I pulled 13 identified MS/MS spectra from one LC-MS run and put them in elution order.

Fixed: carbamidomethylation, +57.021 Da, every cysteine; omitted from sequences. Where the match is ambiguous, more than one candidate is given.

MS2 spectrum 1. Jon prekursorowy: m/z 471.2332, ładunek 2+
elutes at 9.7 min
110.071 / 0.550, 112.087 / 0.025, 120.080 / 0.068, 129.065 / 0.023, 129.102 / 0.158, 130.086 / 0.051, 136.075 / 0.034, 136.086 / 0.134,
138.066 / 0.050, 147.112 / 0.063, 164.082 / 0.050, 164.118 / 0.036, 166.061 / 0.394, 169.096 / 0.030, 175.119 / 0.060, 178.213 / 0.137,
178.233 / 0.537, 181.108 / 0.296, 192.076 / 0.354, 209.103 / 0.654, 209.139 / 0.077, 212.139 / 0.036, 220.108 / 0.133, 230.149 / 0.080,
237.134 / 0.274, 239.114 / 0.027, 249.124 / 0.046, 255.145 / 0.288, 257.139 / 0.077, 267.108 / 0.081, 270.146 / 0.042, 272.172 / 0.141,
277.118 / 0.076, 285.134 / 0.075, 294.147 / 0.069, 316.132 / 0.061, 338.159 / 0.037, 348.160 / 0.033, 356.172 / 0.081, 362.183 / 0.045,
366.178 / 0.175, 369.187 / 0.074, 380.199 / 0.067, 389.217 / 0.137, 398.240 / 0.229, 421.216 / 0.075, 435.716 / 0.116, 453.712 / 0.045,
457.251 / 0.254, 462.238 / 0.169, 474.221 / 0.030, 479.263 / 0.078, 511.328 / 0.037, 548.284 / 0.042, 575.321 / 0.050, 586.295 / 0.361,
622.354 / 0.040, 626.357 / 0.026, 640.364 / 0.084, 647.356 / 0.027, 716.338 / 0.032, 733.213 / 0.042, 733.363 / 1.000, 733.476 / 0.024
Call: AHFEANPR
ID confidence: almost certain
Alternatives: nothing close
PTMs: none
Chemical formula: C41H60N14O12
Calculated monoisotopic mass: 940.4515 Da
Precursor error: +0.4 ppm
Matched peaks:
| m/z | ion |
|---|---|
| 733.36 | y6 |
| 209.10 | b2 |
| 110.07 | imm. H |
| 586.30 | y5 |
| 181.11 | a2 |
| 255.15 | y2-NH3 |
| 457.25 | y4 |
| 272.17 | y2 |
| 435.72 | y7++ |
| 356.17 | b3 |
| 277.12 | int FE |
| 285.13 | y5-NH3++ |
| 369.19 | y3-NH3 |
| 120.08 | imm. F |
| 175.12 | y1 |
| 249.12 | int FE-CO |
| 338.16 | b3-H2O |
| 716.34 | y6-NH3 |
| 112.09 | imm. R-NH3 |
Likely also present: VHEIPAM(+15.99)K (2+, m/z 470.75): y1 147.11, b2 237.13, y2 294.15, b3 366.18, y4 462.24, b4 479.26, y5 575.32

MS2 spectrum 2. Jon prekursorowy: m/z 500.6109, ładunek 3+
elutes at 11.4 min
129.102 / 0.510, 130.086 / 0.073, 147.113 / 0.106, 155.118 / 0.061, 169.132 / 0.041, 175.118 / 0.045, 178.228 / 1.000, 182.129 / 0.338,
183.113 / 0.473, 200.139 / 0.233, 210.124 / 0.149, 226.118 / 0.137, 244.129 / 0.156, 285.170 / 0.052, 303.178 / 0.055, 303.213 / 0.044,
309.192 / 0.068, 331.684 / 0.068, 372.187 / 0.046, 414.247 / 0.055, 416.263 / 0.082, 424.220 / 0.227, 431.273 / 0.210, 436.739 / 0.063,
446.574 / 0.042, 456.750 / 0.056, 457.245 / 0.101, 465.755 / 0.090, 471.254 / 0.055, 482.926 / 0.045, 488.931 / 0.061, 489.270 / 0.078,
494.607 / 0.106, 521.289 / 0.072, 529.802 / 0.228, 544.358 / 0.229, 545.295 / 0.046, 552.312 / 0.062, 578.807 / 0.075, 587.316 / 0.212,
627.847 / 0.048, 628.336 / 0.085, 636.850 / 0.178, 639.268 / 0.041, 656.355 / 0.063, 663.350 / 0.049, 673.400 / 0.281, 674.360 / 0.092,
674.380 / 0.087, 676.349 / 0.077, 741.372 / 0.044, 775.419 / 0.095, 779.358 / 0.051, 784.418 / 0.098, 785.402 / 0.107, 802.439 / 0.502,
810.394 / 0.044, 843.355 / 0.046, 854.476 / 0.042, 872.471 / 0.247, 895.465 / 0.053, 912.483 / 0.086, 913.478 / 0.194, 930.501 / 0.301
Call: QVVDKQEELQRK
ID confidence: almost certain
Alternatives: nothing close
PTMs: none
Chemical formula: C63H110N20O22
Calculated monoisotopic mass: 1498.8104 Da
Precursor error: +0.3 ppm
Matched peaks:
| m/z | ion |
|---|---|
| 129.10 | y1-H2O |
| 802.44 | y6 |
| 930.50 | y7 |
| 673.40 | y5 |
| 200.14 | a2 |
| 544.36 | y4 |
| 529.80 | y8++ |
| 424.22 | b4-H2O |
| 587.32 | y9++ |
| 431.27 | y3 |
| 913.48 | y7-NH3 |
| 636.85 | y10++ |
| 244.13 | int DK |
| 210.12 | b2-H2O |
| 494.61 | precursor-H2O+++ |
| 147.11 | y1 |
| 457.25 | y7-NH3++ |
| 465.76 | y7++ |
| 912.48 | y7-H2O |
| 628.34 | y10-NH3++ |
| 578.81 | y9-NH3++ |
| 130.09 | y1-NH3 |
| 521.29 | y8-NH3++ |
| 309.19 | b3-H2O |
| 552.31 | b5-H2O |
| 456.75 | y7-H2O++ |
| 471.25 | int VDKQ |
| 414.25 | y3-NH3 |
| 627.85 | y10-H2O++ |
| 372.19 | int DKQ |
| 810.39 | b7-NH3 |
| 303.21 | y2 |

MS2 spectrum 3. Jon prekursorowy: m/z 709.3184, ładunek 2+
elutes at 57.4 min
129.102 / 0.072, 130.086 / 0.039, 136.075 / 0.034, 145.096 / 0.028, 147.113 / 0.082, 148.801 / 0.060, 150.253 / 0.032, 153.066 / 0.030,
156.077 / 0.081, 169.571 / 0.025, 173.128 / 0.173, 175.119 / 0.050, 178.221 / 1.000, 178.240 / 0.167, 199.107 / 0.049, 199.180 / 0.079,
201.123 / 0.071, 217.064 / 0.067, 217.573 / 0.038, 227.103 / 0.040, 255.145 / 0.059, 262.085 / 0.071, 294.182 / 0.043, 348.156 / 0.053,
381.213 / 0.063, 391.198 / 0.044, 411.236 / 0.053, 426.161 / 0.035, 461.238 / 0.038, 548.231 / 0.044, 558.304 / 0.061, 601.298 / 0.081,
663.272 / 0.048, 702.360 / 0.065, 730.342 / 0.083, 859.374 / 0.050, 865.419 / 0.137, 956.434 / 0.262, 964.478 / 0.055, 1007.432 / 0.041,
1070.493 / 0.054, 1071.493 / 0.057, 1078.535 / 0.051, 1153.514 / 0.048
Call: SLM(+15.99)NPEEGYSFK
ID confidence: almost certain
Alternatives: nothing close
PTMs: oxidation on M3
Chemical formula: C62H92N14O22S
Calculated monoisotopic mass: 1416.6231 Da
Precursor error: -0.6 ppm
Matched peaks:
| m/z | ion |
|---|---|
| 956.43 | y8 |
| 173.13 | a2 |
| 730.34 | y6 |
| 147.11 | y1 |
| 601.30 | y5 |
| 129.10 | y1-H2O |
| 201.12 | b2 |
| 381.21 | y3 |
| 348.16 | b3 |
| 859.37 | y7 |
| 1153.51 | y10-CH4SO |
| 294.18 | y2 |
| 130.09 | y1-NH3 |
| 136.08 | imm. Y |

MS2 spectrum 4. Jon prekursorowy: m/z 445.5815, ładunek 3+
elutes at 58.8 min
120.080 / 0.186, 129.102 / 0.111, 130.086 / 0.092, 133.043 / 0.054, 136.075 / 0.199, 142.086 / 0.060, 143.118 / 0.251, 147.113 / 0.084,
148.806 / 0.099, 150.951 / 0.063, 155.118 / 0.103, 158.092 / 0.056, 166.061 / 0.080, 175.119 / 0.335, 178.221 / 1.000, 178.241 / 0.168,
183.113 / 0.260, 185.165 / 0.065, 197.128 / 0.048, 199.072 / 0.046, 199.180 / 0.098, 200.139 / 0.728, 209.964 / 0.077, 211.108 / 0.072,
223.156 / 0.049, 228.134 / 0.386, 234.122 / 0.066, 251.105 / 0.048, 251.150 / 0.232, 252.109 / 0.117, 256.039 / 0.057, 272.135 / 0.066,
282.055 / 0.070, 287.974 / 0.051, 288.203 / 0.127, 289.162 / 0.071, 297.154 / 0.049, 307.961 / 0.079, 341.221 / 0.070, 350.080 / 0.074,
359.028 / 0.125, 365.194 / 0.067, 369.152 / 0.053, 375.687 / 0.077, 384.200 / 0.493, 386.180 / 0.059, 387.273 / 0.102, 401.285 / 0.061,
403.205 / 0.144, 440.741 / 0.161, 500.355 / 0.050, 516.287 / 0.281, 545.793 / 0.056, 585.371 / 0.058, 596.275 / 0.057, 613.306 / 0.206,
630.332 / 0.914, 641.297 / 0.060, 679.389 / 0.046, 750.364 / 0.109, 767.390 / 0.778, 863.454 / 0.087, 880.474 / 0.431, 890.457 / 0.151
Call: GGINILHNLNNR
ID confidence: almost certain
Alternatives: nothing close
PTMs: none
Chemical formula: C56H95N21O17
Calculated monoisotopic mass: 1333.7215 Da
Precursor error: +0.9 ppm
Matched peaks:
| m/z | ion |
|---|---|
| 630.33 | y5 |
| 767.39 | y6 |
| 200.14 | a3 |
| 384.20 | y6++ |
| 880.47 | y7 |
| 228.13 | b3 |
| 175.12 | y1 |
| 516.29 | y4 |
| 251.15 | int LH |
| 613.31 | y5-NH3 |
| 440.74 | y7++ |
| 403.21 | y3 |
| 252.11 | int HN |
| 750.36 | y6-NH3 |
| 863.45 | y7-NH3 |
| 375.69 | y6-NH3++ |
| 289.16 | y2 |
| 341.22 | int INI |
| 365.19 | int LHN |
| 272.14 | y2-NH3 |
| 386.18 | y3-NH3 |
| 545.79 | y9-NH3++ |
| 158.09 | y1-NH3 |
| 223.16 | int LH-CO |

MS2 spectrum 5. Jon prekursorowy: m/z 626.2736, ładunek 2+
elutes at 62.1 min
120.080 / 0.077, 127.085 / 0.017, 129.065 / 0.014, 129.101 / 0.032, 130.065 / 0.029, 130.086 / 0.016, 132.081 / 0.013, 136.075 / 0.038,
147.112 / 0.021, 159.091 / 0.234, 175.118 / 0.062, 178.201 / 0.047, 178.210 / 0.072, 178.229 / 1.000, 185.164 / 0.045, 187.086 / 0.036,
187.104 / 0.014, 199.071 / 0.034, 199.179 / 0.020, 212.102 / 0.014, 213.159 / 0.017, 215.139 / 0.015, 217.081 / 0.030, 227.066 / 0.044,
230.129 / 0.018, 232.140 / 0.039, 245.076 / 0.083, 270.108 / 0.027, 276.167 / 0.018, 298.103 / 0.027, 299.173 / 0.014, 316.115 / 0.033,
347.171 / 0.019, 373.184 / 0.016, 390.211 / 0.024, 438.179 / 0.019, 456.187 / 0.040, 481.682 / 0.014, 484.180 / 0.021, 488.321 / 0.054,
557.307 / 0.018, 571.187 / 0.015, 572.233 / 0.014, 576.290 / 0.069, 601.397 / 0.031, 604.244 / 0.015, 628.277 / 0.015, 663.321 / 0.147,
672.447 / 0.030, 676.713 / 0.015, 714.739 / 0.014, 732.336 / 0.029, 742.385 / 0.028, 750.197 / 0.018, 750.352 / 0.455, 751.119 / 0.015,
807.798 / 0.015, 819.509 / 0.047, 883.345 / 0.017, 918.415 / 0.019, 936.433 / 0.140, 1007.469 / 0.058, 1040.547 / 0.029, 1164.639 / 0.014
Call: EDAWSSWNTR
ID confidence: almost certain
Alternatives: nothing close
PTMs: none
Chemical formula: C54H74N16O19
Calculated monoisotopic mass: 1250.5316 Da
Precursor error: +0.8 ppm
Matched peaks:
| m/z | ion |
|---|---|
| 750.35 | y6 |
| 159.09 | imm. W |
| 663.32 | y5 |
| 936.43 | y7 |
| 245.08 | b2 |
| 576.29 | y4 |
| 175.12 | y1 |
| 1007.47 | y8 |
| 227.07 | b2-H2O |
| 316.12 | b3 |
| 217.08 | a2 |
| 732.34 | y6-H2O |
| 298.10 | b3-H2O |
| 390.21 | y3 |
| 484.18 | b4-H2O |
| 918.42 | y7-H2O |
| 276.17 | y2 |
| 373.18 | y3-NH3 |

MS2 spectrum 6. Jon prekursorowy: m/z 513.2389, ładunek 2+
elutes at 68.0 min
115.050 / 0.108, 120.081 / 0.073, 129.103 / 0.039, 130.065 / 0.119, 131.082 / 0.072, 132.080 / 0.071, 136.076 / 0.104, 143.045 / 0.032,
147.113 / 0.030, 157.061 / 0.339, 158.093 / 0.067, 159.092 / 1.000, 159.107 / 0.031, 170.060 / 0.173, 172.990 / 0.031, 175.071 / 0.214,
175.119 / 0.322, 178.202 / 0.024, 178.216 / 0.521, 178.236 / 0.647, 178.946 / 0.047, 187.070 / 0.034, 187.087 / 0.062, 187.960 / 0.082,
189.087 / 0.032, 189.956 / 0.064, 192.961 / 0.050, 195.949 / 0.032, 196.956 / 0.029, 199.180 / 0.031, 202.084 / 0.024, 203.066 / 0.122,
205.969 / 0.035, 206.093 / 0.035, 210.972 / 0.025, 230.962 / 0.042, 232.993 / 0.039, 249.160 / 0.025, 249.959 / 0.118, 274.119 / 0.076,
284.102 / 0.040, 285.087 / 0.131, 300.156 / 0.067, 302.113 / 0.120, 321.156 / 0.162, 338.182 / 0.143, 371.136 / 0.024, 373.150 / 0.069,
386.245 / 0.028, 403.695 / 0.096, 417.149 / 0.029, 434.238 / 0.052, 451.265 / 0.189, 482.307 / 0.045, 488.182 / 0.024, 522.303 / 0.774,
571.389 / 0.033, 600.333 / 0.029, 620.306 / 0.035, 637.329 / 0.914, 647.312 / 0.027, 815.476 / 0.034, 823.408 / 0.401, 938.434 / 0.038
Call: SDWDALYR
ID confidence: almost certain
Alternatives: nothing close
PTMs: none
Chemical formula: C46H64N12O15
Calculated monoisotopic mass: 1024.4614 Da
Precursor error: +1.8 ppm
Matched peaks:
| m/z | ion |
|---|---|
| 159.09 | imm. W |
| 637.33 | y5 |
| 522.30 | y4 |
| 823.41 | y6 |
| 175.12 | y1 |
| 175.07 | a2 |
| 451.27 | y3 |
| 321.16 | y2-NH3 |
| 338.18 | y2 |
| 203.07 | b2 |
| 302.11 | int DW |
| 136.08 | imm. Y |
| 403.70 | y6-NH3++ |
| 274.12 | int DW-CO |
| 373.15 | int WDA |
| 158.09 | y1-NH3 |
| 300.16 | int DAL |
| 434.24 | y3-NH3 |
| 938.43 | y7 |
| 620.31 | y5-NH3 |
| 187.07 | int DA |
| 371.14 | b3-H2O |

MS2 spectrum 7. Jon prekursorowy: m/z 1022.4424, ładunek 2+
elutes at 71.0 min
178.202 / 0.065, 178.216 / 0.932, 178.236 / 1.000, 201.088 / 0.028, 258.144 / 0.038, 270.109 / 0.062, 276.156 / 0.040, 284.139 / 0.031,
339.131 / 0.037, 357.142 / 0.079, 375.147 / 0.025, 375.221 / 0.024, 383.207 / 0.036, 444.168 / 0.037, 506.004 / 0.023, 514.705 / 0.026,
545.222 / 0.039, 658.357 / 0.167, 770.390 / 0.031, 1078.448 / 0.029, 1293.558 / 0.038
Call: (+42.01)-ASSSSTSTGDGYNEPWVEK
ID confidence: highly likely
Alternatives: nothing close
PTMs: acetylation on the N-terminus
Chemical formula: C86H126N22O36
Calculated monoisotopic mass: 2042.8705 Da
Precursor error: -0.1 ppm
Matched peaks:
| m/z | ion |
|---|---|
| 658.36 | y5 |
| 357.14 | b4-H2O |
| 270.11 | b3-H2O |
| 276.16 | y2 |
| 545.22 | b6-H2O |
| 1293.56 | y11 |
| 258.14 | y2-H2O |
| 444.17 | b5-H2O |
| 383.21 | int PWV |
| 201.09 | b2 |
| 375.15 | b4 |
| 375.22 | y3 |

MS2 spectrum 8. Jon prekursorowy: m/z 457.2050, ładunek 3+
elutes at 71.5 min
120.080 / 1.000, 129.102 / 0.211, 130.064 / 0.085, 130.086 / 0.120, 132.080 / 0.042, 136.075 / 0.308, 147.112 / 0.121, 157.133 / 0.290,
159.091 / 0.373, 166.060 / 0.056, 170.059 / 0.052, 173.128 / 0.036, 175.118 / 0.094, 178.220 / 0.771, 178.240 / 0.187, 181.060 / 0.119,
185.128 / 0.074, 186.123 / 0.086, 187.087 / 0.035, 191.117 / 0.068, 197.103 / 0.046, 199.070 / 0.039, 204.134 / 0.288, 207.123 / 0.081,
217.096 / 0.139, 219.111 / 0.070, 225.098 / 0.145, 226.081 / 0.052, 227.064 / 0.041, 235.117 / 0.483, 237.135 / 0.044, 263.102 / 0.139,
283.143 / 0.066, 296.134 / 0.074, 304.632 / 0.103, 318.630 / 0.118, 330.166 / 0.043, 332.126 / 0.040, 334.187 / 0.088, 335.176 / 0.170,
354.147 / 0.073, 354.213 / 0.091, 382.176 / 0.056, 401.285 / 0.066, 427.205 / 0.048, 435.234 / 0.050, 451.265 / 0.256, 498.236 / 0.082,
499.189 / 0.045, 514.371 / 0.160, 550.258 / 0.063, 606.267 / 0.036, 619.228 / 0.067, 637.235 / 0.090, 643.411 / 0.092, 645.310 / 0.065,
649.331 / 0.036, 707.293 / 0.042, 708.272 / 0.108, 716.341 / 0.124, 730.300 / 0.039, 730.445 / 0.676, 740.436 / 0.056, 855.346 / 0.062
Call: QDWSHAFYMGK
ID confidence: almost certain
Alternatives: nothing close
PTMs: none
Chemical formula: C63H84N16O17S
Calculated monoisotopic mass: 1368.5921 Da
Precursor error: +0.8 ppm
Matched peaks:
| m/z | ion |
|---|---|
| 120.08 | imm. F |
| 159.09 | imm. W |
| 136.08 | imm. Y |
| 204.13 | y2 |
| 129.10 | y1-H2O |
| 335.18 | y3 |
| 716.34 | y6 |
| 147.11 | y1 |
| 130.09 | y1-NH3 |
| 318.63 | b5-H2O++ |
| 708.27 | b6-NH3 |
| 637.24 | b5-NH3 |
| 186.12 | y2-H2O |
| 498.24 | y4 |
| 296.13 | int SHA |
| 354.15 | b6-H2O++ |
| 645.31 | y5 |
| 855.35 | b7-NH3 |
| 382.18 | int AFY |
| 226.08 | b2-H2O |
| 427.21 | y7++ |
| 499.19 | b4-H2O |
| 707.29 | b6-H2O |
| 227.06 | b2-NH3 |

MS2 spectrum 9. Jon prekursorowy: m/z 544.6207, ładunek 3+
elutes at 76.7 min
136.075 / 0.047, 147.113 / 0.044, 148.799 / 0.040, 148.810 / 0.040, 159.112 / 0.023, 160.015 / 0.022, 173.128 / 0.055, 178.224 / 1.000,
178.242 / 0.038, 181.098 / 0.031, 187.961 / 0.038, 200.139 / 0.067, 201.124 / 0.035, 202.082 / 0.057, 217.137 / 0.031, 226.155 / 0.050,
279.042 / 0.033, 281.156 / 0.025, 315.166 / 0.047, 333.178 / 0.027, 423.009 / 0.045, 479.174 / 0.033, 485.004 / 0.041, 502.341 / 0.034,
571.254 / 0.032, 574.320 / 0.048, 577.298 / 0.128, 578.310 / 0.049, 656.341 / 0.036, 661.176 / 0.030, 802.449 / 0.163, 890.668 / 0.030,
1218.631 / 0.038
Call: VSNIMGIDPKPFDAK
ID confidence: highly likely
Alternatives: nothing close
PTMs: none
Chemical formula: C73H118N18O22S
Calculated monoisotopic mass: 1630.8389 Da
Precursor error: +0.9 ppm
Matched peaks:
| m/z | ion |
|---|---|
| 802.45 | y7 |
| 577.30 | y5 |
| 200.14 | y2-H2O |
| 315.17 | y3-H2O |
| 147.11 | y1 |
| 1218.63 | y11 |
| 656.34 | int PKPFDA |
| 201.12 | y2-NH3 |
| 333.18 | y3 |
| 159.11 | a2 |

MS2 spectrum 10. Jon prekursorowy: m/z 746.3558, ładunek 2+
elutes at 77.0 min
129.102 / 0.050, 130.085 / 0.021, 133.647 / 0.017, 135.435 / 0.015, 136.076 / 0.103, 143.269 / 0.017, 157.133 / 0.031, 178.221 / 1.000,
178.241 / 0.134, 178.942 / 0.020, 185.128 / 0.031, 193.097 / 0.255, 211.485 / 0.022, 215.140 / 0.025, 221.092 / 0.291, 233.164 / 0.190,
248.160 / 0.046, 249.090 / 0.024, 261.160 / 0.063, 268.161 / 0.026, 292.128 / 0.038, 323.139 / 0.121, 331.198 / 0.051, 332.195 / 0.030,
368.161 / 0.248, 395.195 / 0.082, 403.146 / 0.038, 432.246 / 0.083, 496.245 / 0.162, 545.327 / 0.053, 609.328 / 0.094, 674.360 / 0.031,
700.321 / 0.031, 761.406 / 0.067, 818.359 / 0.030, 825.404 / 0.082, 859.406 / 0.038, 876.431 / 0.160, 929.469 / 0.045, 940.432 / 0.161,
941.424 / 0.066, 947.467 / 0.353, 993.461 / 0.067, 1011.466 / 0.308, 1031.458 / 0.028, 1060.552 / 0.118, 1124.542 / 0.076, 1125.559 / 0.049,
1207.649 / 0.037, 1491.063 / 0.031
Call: GYFIADSELTM(+15.99)TK
ID confidence: almost certain
Alternatives: nothing close
PTMs: oxidation on M11
Chemical formula: C66H102N14O23S
Calculated monoisotopic mass: 1490.6963 Da
Precursor error: +0.5 ppm
Matched peaks:
| m/z | ion |
|---|---|
| 947.47 | y9-CH4SO |
| 1011.47 | y9 |
| 221.09 | b2 |
| 193.10 | a2 |
| 368.16 | b3 |
| 496.25 | y4 |
| 940.43 | y8 |
| 876.43 | y8-CH4SO |
| 1060.55 | y10-CH4SO |
| 136.08 | imm. Y |
| 609.33 | y5 |
| 432.25 | y4-CH4SO |
| 395.20 | y3 |
| 825.40 | y7 |
| 1124.54 | y10 |
| 761.41 | y7-CH4SO |
| 993.46 | y9-H2O |
| 545.33 | y5-CH4SO |
| 331.20 | y3-CH4SO |
| 129.10 | y1-H2O |
| 248.16 | y2 |
| 403.15 | int ADSE |
| 332.20 | int FIA |
| 130.09 | y1-NH3 |

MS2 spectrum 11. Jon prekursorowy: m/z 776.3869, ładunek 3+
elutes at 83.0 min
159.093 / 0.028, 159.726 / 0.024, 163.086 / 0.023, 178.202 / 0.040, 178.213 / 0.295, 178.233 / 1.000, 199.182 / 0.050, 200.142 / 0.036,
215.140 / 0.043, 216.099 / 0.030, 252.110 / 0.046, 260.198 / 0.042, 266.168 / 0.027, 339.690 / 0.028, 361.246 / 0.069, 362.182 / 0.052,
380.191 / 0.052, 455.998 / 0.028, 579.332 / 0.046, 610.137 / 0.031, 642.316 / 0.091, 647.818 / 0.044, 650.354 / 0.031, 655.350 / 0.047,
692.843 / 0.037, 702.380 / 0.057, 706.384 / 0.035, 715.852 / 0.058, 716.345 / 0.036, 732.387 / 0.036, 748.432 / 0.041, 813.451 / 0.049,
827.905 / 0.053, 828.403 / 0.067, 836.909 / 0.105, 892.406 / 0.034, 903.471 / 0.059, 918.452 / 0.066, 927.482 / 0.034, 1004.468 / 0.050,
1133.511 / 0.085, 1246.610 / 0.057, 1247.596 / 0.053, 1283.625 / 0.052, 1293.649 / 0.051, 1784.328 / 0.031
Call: ELHNLVTHHIESFDYMTLK
ID confidence: almost certain
Alternatives: nothing close
PTMs: none
Chemical formula: C105H159N27O31S
Calculated monoisotopic mass: 2326.1416 Da
Precursor error: -1.2 ppm
Matched peaks:
| m/z | ion |
|---|---|
| 836.91 | b14++ |
| 1133.51 | y9 |
| 361.25 | y3 |
| 828.40 | b14-NH3++ |
| 918.45 | b15++ |
| 1246.61 | y10 |
| 827.91 | b14-H2O++ |
| 380.19 | b3 |
| 362.18 | b3-H2O |
| 1004.47 | y8 |
| 655.35 | y5 |
| 215.14 | a2 |
| 260.20 | y2 |
| 706.38 | b6 |
| 927.48 | b8-NH3 |

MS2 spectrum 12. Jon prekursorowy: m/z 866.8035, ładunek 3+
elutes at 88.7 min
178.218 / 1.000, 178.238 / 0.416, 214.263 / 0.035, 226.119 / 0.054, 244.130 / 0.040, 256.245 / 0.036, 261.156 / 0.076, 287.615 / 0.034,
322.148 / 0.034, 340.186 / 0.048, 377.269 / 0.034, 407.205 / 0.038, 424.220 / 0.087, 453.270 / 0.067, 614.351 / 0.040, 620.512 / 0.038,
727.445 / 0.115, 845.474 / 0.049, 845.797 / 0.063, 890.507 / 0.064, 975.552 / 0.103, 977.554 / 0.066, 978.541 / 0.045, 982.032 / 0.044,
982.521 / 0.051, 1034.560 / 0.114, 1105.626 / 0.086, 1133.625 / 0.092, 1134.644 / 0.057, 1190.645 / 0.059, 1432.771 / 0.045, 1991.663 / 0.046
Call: RLTGVSLYSGVGM(+15.99)GTKPLELVYNK
ID confidence: highly likely
Alternatives: nothing close
PTMs: oxidation on M13
Chemical formula: C116H192N30O35S
Calculated monoisotopic mass: 2597.3887 Da
Precursor error: -0.0 ppm
Matched peaks:
| m/z | ion |
|---|---|
| 727.45 | b7 |
| 1034.56 | b10 |
| 975.55 | y8 |
| 1133.63 | b11 |
| 424.22 | y3 |
| 261.16 | y2 |
| 453.27 | int PLEL |
| 977.55 | b9 |
| 890.51 | b8 |
| 1190.65 | b12 |
| 845.47 | precursor-CH4SO+++ |
| 340.19 | int PLE |
| 982.03 | b19++ |
| 614.35 | b6 |
| 244.13 | y2-NH3 |

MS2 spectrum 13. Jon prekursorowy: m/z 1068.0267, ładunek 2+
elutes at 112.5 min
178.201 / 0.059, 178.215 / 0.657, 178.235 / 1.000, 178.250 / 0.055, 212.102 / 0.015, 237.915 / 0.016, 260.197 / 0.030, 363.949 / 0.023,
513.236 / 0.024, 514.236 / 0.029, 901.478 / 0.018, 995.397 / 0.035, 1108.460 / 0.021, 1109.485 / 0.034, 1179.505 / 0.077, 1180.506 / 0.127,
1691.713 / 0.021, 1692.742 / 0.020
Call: DCSDRFVDLAPNSVDALLK
ID confidence: highly likely
Alternatives: nothing close
PTMs: only the fixed ones
Chemical formula: C91H147N25O32S
Calculated monoisotopic mass: 2134.0365 Da
Precursor error: +1.1 ppm
Matched peaks:
| m/z | ion |
|---|---|
| 1179.51 | b10 |
| 995.40 | b8 |
| 260.20 | y2 |
| 1691.71 | b15 |
| 1108.46 | b9 |

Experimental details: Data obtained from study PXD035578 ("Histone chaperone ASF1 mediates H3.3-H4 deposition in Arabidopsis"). The sample under study is from Arabidopsis thaliana. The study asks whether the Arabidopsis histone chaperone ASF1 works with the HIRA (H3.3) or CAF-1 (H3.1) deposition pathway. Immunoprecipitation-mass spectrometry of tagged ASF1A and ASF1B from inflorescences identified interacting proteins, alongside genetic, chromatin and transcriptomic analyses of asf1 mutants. Recorded for this sample: strain: Col-0; method: IP-MS, 140 min gradient, Orbitrap. The proteins underwent trypsin digestion. MS/MS fragmentation: HCD.